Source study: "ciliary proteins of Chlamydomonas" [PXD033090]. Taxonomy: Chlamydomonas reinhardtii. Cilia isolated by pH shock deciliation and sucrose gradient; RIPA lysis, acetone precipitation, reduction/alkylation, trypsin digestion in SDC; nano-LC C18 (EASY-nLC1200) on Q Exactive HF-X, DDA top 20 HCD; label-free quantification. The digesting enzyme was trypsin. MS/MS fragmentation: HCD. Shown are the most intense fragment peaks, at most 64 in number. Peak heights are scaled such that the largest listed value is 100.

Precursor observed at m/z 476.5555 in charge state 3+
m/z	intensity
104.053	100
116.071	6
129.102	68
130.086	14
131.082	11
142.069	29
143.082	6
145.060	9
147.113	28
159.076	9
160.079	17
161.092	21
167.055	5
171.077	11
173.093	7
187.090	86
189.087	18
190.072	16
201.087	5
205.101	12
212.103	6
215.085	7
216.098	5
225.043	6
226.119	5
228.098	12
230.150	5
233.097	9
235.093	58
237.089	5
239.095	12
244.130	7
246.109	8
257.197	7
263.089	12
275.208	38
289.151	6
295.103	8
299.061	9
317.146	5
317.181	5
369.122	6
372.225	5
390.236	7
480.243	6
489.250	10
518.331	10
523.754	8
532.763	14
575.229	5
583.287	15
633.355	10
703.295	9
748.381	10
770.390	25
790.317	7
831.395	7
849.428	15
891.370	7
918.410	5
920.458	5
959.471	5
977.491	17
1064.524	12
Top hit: MMTSGATDDKDKK (prob. 99%)
Monoisotopic mass: 1426.6432 Da; Bonds covered: 11 of 12; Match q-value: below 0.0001; From protein: Calmodulin (P04352); Location: 148-160; Organism: Chlamydomonas reinhardtii; Residues the ladder does not order: none
Annotated peaks: {"immonium M": 104.05, "y1-H2O": 129.10, "y1-NH3": 130.09, "int. SG": 145.06, "y1": 147.11, "int. TS-CO": 161.09, "int. TS-H2O": 171.08, "int. AT": 173.09, "int. TS": 189.09, "int. MT-CO": 205.10, "int. MT-H2O": 215.09, "int. SGA": 216.10, "int. TSG-H2O": 228.10, "int. MT": 233.10, "a2": 235.09, "int. DK": 244.13, "int. TSG": 246.11, "y2-H2O": 257.20, "b2": 263.09, "y2": 275.21, "int. TSGA": 317.15, "y5^2+": 317.18, "y3-H2O": 372.23, "y3": 390.24, "y9-H2O^2+": 480.24, "y9^2+": 489.25, "y4": 518.33, "y10-H2O^2+": 523.75, "y10^2+": 532.76, "y11^2+": 583.29, "y5": 633.36, "y6": 748.38, "y7": 849.43, "y8": 920.46, "y9-H2O": 959.47, "y9": 977.49, "y10": 1064.52}